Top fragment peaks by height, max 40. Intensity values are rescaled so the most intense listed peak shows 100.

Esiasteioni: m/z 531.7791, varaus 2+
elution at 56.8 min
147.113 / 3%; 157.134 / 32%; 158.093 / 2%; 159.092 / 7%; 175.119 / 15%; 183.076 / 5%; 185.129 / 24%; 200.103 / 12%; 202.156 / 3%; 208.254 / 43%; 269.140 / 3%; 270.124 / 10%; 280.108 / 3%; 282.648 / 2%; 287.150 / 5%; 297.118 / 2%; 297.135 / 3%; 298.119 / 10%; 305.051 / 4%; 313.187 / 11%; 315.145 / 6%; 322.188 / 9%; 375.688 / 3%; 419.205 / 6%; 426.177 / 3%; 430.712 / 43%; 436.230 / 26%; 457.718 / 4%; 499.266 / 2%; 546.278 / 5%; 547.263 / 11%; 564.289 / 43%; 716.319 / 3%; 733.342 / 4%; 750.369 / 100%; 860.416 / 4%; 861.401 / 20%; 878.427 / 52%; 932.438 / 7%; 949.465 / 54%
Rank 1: IAQWQNFR
Match probability: 99%
Lower-ranked matches: nothing close
Modifications: none; Elemental formula: C49H71N15O12; Mass error: +2.8 ppm; Explained intensity: 76%; Cleavages seen: 7 of 7; Source protein: Alpha-2-macroglobulin-P (A2m, Q6GQT1); Taxon: Mus musculus; Neutral mass: 1061.544 Da; Residues whose order the peaks leave open: none
Assigned peaks: y(1) +R = 175.119, y(2) +F = 322.188, y(3) +N = 436.230, y(4) +Q = 564.289, y(4) 2+ = 282.648, y(5) +W = 750.369, y(5) 2+ = 375.688, y(6) +Q = 878.427, y(7) +A = 949.465, b(2) +IA = 185.129, b(3) +Q = 313.187, b(4) +W = 499.266, y(1)-NH3 = 158.093, y(3)-NH3 = 419.205, y(4)-H2O = 546.278, y(4)-NH3 = 547.263, y(5)-NH3 = 733.342, y(6)-NH3 = 861.401, y(7)-NH3 = 932.438, a(2) = 157.134, int AQ = 200.103, int QW-CO = 287.150, int QW = 315.145, Imm-W = 159.092

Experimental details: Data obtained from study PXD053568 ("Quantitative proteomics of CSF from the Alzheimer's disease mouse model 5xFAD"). The sample was prepared from Mus musculus. Sample conditions: material: cerebrospinal fluid. Digestion protease: trypsin. Which instrument and fragmentation? Q Exactive HF and HCD.